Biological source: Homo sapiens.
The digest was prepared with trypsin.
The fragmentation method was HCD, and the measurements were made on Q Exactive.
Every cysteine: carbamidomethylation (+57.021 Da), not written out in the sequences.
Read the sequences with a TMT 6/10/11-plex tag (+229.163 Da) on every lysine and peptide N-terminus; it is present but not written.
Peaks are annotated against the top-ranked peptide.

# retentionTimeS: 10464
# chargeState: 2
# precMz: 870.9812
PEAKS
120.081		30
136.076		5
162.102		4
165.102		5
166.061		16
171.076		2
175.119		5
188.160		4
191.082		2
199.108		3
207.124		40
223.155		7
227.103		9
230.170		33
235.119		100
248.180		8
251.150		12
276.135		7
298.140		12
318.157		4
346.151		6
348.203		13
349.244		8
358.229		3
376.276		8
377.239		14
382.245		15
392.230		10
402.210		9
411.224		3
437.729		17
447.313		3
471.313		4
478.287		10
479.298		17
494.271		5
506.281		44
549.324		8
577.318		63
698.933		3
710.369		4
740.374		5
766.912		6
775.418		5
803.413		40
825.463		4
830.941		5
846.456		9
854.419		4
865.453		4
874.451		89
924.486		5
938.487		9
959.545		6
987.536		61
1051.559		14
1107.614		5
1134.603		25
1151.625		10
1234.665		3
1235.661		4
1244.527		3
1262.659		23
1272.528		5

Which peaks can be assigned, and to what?
120.081	Imm-F
199.108	int PE-CO
207.124	int PH-CO
223.155	int HL-CO
227.103	int PE
230.170	whole tag
235.119	int PH
251.150	int HL
276.135	int FQ
298.140	int EAP
348.203	int PHL
349.244	a1
377.239	b1
382.245	y3
411.224	int PEAL
478.287	a2
479.298	y4
506.281	b2
549.324	a3
577.318	b3
740.374	b11-NH3^2
775.418	a5
803.413	b5
846.456	a6
874.451	b6
959.545	a7
987.536	b7
1134.603	b8
1234.665	a9
1235.661	a9 13C
1262.659	b9

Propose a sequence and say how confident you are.
FEAPEALFQPHLI (0.99)

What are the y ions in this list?
y3 and y4.

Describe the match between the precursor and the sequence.
Theoretical m/z = 870.9798, thus error = +1.7 ppm.

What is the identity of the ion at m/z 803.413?
You are looking at b5 at m/z 803.413, which corresponds to the first 5 residues (FEAPE), charge 1+.